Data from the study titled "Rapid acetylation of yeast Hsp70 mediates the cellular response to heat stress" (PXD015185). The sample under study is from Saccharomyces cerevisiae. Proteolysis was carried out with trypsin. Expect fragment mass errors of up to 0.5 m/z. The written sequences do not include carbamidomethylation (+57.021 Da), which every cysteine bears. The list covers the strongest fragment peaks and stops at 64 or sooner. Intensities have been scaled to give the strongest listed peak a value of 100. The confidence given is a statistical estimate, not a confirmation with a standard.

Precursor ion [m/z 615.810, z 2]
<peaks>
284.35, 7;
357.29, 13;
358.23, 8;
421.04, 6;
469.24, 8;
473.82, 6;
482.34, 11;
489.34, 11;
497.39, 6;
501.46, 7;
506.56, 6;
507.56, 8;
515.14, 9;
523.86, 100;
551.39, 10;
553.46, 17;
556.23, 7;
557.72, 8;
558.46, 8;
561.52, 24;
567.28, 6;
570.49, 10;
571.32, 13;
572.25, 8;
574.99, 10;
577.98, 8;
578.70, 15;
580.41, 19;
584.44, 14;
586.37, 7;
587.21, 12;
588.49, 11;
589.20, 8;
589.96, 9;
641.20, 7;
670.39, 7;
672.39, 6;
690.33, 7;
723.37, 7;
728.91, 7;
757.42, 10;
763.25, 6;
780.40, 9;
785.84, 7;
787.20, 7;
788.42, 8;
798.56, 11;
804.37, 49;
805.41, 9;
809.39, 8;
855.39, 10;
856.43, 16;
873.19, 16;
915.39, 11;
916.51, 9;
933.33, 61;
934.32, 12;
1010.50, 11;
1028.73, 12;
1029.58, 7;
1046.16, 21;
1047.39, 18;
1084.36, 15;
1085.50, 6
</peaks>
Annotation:
mz,ion
284.35,y2
690.33,y5
804.37,y6
933.33,y7
523.86,y8^2+
580.41,y9^2+
670.39,b6
1084.36,b9
672.39,y5-H2O
787.20,y6-NH3
915.39,y7-H2O
805.41,y6 isotope
934.32,y7 isotope
1085.50,b9 isotope
Candidates, best first:
  AIIENENYHK, probability 99%
Modifications: none | Explained intensity: 39% | Bond coverage: 8 of 9 | Neutral mass: 1229.605 Da | Order not shown by the fragments: N7-Y8